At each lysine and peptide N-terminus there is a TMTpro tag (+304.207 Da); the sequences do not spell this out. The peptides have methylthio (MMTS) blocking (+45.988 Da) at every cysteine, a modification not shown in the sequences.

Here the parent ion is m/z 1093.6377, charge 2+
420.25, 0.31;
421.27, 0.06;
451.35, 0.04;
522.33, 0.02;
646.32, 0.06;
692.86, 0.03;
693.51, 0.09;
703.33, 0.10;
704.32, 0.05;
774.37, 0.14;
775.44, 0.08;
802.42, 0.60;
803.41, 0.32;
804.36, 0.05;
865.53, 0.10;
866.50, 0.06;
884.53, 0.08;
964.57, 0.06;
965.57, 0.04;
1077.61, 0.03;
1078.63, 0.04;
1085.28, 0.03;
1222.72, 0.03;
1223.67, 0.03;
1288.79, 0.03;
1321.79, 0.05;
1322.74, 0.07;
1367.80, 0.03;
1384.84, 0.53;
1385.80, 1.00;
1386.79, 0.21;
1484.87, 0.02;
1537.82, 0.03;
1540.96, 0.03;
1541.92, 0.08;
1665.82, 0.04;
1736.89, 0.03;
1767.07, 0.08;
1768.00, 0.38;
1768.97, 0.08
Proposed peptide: DPEGVPPLLVSQQAK
Confidence: 0.99
Backbone bonds with an ion: 9 of 14 | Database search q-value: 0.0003 | Protein: ALK tyrosine kinase receptor (ALK, Q9UM73) | Position in protein: 1417-1431 | Measured neutral mass: 2185.261 Da
Peak assignments: b5 802.42, y10 1384.84, b5 iso1 803.41, b1 420.25, a5 774.37, y5 865.53, b4 703.33, y14 1767.07, b1 iso1 421.27, y5 iso1 866.50, b3 646.32, y6 964.57, b4 iso1 704.32, b10 1321.79, y6 iso1 965.57, y1 451.35, y7 1077.61, y10^2 692.86, y12 1540.96, b9 1222.72, b9 iso1 1223.67, y10-17 1367.80, y2 522.33

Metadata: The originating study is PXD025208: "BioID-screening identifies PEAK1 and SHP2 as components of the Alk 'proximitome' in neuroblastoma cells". Sample origin: Homo sapiens. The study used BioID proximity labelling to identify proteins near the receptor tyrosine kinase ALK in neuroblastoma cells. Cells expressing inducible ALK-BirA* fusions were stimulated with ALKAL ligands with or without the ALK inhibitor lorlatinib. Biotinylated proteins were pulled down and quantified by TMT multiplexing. Conditions of this sample: strain: neuroblastoma cell line expressing inducible ALK-BirA*; material: cells; extract: streptavidin pull-down of biotinylated proteins. Digested with trypsin. MS/MS on Orbitrap Fusion Lumos, fragmentation by CID. Low-resolution MS/MS; allow 0.5 m/z on fragment masses.